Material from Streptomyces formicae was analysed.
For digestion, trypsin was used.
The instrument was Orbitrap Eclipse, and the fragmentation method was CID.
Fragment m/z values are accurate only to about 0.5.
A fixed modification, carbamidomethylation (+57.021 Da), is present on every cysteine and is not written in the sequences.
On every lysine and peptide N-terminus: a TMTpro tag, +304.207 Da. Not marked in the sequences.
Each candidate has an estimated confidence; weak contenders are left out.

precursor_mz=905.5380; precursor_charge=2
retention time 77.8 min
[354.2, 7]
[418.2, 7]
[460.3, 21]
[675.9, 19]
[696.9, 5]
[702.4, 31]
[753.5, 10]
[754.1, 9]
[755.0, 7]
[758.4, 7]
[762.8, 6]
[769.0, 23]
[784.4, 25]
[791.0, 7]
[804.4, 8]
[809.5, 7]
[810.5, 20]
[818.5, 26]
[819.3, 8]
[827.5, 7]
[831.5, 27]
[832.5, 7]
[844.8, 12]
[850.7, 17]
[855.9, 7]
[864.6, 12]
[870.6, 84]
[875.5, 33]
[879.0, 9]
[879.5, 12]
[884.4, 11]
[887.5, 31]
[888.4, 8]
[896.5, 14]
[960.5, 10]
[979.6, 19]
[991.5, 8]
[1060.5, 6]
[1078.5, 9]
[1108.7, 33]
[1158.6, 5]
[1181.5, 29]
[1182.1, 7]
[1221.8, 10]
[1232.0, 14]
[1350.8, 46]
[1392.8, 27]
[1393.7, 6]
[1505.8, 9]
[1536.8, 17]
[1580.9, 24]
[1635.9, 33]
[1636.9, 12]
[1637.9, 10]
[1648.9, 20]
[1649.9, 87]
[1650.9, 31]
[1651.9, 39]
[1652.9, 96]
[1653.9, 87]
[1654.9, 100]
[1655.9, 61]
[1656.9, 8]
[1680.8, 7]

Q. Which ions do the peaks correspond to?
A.
mz,ion
1350.8,b6
1635.9,b8
1108.7,b4
702.4,y5
831.5,y6
1392.8,y8
818.5,b8^2
769.0,b7^2
460.3,y3
675.9,b6^2
979.6,b3
850.7,b2
1536.8,b7
896.5,precursor-H2O^2
1636.9,b8+i
960.5,y7
1221.8,b5
809.5,b8-H2O^2
832.5,y6+i
418.2,b1
1393.7,y8+i
696.9,y8^2

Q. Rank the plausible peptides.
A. LKEELEWVR (firm)